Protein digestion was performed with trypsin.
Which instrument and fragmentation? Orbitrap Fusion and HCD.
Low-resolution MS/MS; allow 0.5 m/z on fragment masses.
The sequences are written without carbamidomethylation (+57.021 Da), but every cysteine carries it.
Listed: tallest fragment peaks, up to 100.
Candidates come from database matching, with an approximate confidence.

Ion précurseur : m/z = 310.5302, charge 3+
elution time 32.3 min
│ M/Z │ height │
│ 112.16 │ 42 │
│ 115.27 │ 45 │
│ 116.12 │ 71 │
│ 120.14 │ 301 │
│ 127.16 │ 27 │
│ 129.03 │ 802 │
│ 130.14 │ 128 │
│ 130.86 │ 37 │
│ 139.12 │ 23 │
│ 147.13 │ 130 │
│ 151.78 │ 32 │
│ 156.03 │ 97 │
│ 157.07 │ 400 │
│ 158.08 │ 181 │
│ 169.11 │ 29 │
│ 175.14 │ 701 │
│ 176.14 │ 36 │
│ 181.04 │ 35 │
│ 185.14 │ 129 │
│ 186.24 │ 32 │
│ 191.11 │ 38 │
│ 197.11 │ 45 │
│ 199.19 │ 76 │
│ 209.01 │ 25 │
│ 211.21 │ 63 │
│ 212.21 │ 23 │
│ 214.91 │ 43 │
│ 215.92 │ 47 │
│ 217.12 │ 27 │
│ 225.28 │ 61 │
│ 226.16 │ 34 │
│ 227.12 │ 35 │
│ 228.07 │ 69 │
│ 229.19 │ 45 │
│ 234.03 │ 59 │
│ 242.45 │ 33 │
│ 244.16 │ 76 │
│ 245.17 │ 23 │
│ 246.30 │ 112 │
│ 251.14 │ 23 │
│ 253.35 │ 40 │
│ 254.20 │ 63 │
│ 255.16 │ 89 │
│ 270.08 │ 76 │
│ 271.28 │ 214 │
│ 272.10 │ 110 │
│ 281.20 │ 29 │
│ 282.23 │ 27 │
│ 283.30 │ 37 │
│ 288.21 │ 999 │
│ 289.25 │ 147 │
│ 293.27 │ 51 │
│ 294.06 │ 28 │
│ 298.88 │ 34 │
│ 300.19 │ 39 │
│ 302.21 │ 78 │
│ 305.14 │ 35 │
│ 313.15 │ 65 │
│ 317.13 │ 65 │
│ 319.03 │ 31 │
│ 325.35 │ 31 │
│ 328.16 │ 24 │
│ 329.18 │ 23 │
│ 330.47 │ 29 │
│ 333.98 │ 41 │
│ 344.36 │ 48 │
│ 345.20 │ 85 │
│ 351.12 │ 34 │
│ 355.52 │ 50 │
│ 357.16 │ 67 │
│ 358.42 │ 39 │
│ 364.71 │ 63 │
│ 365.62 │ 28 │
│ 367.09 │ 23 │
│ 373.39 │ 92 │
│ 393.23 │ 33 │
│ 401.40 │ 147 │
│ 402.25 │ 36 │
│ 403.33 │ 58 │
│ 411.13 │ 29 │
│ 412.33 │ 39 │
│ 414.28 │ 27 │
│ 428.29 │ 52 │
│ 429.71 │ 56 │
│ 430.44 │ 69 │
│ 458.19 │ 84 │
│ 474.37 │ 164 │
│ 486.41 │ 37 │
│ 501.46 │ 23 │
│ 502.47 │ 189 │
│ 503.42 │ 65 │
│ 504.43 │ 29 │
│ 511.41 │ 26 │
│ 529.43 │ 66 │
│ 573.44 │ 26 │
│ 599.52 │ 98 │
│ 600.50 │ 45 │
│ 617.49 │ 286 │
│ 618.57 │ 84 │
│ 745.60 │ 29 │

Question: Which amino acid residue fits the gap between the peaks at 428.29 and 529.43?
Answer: Spacing 101.14 -> threonine (T), residue mass 101.05.

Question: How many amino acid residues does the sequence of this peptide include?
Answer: The peptide has 8 residues.

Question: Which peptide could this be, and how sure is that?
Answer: ALKDTLLR (prob. 99%)

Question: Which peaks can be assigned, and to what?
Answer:
mz,ion
288.21,y2
175.14,y1
617.49,y5
271.28,y2-NH3
502.47,y4
401.40,y3
185.14,b2
373.39,y6^2+
618.57,y5 isotope
529.43,b5
503.42,y4 isotope
428.29,b4
402.25,y3 isotope
745.60,y6

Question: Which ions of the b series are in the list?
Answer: b2, b4 and b5.

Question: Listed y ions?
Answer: y1, y2, y3, y4, y5 and y6.

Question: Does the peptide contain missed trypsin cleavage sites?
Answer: After K3; 1 in total.